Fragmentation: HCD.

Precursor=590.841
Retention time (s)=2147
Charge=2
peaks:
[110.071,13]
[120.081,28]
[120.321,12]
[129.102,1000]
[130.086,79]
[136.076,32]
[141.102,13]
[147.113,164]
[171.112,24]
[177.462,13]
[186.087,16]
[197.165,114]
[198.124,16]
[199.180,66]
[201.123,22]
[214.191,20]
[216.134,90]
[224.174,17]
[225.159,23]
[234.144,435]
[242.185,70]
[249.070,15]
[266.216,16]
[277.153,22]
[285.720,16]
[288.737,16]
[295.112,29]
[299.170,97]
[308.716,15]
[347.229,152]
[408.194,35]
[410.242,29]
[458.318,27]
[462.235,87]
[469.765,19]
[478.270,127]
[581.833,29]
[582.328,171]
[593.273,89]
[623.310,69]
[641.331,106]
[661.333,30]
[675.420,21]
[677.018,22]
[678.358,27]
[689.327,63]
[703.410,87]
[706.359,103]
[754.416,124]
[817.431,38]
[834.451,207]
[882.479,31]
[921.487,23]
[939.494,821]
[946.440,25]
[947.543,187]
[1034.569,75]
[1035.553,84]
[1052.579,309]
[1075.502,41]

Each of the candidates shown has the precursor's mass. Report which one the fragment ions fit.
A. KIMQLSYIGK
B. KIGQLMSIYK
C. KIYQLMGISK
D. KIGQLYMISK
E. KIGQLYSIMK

D, namely KIGQLYMISK.

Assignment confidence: confident, 99%
Ions assigned: {"y1-H2O": 129.10, "y1-NH3": 130.09, "imm. Y": 136.08, "y1": 147.11, "int(IG)": 171.11, "int(GQ)": 186.09, "int(IS)": 201.12, "a2": 214.19, "y2-H2O": 216.13, "b2-H2O": 224.17, "b2-NH3": 225.16, "y2": 234.14, "b2": 242.19, "int(LY)": 277.15, "int(YM)": 295.11, "int(IGQ)": 299.17, "y3": 347.23, "int(LYM)": 408.19, "b4-NH3": 410.24, "int(GQLY)": 462.24, "y4": 478.27, "prec-H2O 2+": 581.83, "prec-NH3 2+": 582.33, "y5": 641.33, "a6": 675.42, "b6": 703.41, "y6": 754.42, "b7-NH3": 817.43, "b7": 834.45, "y7": 882.48, "y8-H2O": 921.49, "y8": 939.49, "b8": 947.54, "b9": 1034.57, "y9-NH3": 1035.55, "y9": 1052.58}